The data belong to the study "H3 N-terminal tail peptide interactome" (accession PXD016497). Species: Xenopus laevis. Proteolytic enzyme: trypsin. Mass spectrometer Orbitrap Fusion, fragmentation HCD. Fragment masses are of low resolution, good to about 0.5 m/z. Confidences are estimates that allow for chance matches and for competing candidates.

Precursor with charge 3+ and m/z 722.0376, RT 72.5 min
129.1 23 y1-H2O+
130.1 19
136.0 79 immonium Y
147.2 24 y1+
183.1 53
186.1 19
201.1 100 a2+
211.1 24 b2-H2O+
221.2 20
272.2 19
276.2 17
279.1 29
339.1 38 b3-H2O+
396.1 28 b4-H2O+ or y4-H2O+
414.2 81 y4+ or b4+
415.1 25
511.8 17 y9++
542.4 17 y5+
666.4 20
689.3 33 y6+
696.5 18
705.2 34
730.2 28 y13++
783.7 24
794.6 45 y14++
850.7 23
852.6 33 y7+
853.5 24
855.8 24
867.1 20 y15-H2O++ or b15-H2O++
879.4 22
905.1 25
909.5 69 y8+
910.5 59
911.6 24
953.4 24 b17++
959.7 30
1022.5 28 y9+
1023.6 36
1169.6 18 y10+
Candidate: EVQGYESTTFLGYFKPGIK
Conf.: almost certain, 99%
Next best: none
Mods: none
Elemental formula: C102H150N22O30
Calculated monoisotopic mass: 2163.0888 Da
Share of listed intensity explained: 56%
Backbone bonds with an ion: 10 of 18
Neutral mass: 2163.091 Da
Order taken from the database: E1-Y5, S7-T9, K15-G17